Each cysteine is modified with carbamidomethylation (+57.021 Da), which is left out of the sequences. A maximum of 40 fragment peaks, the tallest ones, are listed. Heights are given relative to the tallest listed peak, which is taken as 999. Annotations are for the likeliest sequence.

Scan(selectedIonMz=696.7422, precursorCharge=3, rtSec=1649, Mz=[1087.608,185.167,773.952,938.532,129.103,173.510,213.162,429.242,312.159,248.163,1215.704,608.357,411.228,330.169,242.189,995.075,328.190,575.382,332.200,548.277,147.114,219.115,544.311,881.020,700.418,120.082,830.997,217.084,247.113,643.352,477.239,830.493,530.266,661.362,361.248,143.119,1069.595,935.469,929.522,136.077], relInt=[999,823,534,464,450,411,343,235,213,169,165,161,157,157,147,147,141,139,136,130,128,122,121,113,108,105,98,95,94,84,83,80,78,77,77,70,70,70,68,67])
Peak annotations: 147.114 y1, 248.163 y2, 361.248 y3, 575.382 y5, 1087.608 y10, 544.311 y10 2+, 1215.704 y11, 608.357 y11 2+, 700.418 y13 2+, 773.952 y14 2+, 830.493 y15 2+, 881.020 y16 2+, 938.532 y17 2+, 995.075 y18 2+, 213.162 b2, 328.190 b3, 429.242 b4, 129.103 y1-H2O, 1069.595 y10-H2O, 929.522 y17-H2O 2+, 411.228 b4-H2O, 185.167 a2, 217.084 internal-DT, 219.115 internal-FA, 242.189 internal-LK, 312.159 internal-LDT-H2O, 330.169 internal-LDT, 332.200 internal-IFA, 477.239 internal-DTIF, 120.082 Imm-F, 830.997 y15 2+ isotope
Plausible peptides:
- VLDTIFALKPSNVDTLLTK | 99%
Modifications: none; Chemical formula: C96H162N22O29; Calculated mass: 2087.1878 Da; Intensity explained: 86%; Backbone bonds with an ion: 12 of 18

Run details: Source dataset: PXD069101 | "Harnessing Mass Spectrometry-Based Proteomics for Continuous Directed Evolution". The sample derives from Saccharomyces cerevisiae. Sample details: method: nano C18 LC, Orbitrap Fusion DDA, label-free. The proteins had been digested by trypsin. For these spectra the fragmentation method was HCD.